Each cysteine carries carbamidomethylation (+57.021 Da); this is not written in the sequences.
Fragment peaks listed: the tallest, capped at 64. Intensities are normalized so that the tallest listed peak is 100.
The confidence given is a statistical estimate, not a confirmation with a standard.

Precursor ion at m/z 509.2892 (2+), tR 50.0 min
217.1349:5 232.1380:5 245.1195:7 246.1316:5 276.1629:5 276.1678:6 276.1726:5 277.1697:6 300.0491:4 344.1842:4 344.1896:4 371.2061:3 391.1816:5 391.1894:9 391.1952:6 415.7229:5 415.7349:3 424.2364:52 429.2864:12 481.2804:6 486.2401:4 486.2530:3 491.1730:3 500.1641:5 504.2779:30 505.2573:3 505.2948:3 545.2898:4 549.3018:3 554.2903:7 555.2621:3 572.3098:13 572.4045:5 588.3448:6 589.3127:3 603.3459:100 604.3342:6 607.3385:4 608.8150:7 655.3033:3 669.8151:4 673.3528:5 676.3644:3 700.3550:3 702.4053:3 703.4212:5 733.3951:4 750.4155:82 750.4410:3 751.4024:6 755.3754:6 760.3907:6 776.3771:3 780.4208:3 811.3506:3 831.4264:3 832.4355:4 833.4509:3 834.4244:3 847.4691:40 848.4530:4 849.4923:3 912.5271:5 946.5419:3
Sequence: GLPFVLDTR
Est. probability: 0.99
Alternative assignments: none close
Modifications: none; Chemical formula: C47H76N12O13; Monoisotopic mass: 1016.5655 Da; Source protein: Iron-sulfur cluster carrier protein (NEF87_001801, A0ABY6HQ12); Location: 272-280; Organism: Candidatus Lokiarchaeum; Measured neutral mass: 1016.564 Da
Ion assignments:
603.3459,y5
750.4155,y6
424.2364,y7++
847.4691,y7
504.2779,y4
572.3098,internal-PFVLD
391.1952,y3
276.1678,y2
673.3528,internal-PFVLDT
415.7229,y7-NH3++
733.3951,y6-NH3

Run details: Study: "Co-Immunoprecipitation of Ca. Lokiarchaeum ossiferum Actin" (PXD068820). The sample comes from Candidatus Lokiarchaeum ossiferum. The sample: material: formaldehyde-crosslinked cell lysate; treatment: IgG beads (control); extract: immunoprecipitation, on-bead digest. The protease used was trypsin. Source instrument: timsTOF HT.